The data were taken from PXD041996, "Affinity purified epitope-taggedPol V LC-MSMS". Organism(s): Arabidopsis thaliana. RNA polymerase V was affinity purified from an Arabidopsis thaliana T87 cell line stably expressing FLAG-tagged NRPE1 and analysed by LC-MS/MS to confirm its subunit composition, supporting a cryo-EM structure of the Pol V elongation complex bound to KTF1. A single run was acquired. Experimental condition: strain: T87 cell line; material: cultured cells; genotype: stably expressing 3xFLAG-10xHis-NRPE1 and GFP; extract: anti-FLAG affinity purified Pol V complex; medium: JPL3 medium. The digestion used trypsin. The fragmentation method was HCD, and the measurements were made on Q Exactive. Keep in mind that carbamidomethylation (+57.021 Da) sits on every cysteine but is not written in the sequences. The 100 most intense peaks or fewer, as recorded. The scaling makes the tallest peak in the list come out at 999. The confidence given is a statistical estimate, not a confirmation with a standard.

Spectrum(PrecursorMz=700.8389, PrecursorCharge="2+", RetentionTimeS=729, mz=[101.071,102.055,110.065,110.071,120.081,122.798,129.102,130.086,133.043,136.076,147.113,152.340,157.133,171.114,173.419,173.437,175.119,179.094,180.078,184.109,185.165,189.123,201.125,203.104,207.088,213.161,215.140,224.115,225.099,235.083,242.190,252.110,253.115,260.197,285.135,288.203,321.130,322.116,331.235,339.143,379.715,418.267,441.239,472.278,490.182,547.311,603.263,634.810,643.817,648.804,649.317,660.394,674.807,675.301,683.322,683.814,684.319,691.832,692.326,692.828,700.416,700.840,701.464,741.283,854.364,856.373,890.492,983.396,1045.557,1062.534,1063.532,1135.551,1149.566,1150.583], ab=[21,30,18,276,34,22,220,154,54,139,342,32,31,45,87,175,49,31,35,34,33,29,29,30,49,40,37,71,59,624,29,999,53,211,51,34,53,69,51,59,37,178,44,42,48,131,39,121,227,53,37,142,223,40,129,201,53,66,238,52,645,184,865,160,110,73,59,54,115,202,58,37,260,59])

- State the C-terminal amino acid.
  K, lysine.

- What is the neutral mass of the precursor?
  (m/z − 1.00728) × 2 = 1399.663 Da.

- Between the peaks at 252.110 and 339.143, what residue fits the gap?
  It works out to 87.033, which fits serine (S) (residue mass 87.032).

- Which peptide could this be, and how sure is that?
  NHSGDTEIESAIK
Confidence: very high, 99%
Other candidates: none

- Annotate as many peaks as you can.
  102.055,imm. E
110.071,imm. H
129.102,y1-H2O
130.086,y1-NH3
147.113,y1
207.088,internal HS-H2O
224.115,a2
225.099,internal HS
235.083,b2-NH3
252.110,b2
253.115,b2 isotope
260.197,y2
321.130,b3-H2O
322.116,b3-NH3
331.235,y3
339.143,b3
418.267,y4
547.311,y5
634.810,y12-H2O^2
643.817,y12^2
660.394,y6
691.832,parent-H2O^2
692.326,parent-NH3^2
692.828,parent-NH3^2 isotope
700.840,parent^2
741.283,b7
854.364,b8
890.492,y8
1062.534,y10
1063.532,y10 isotope
1149.566,y11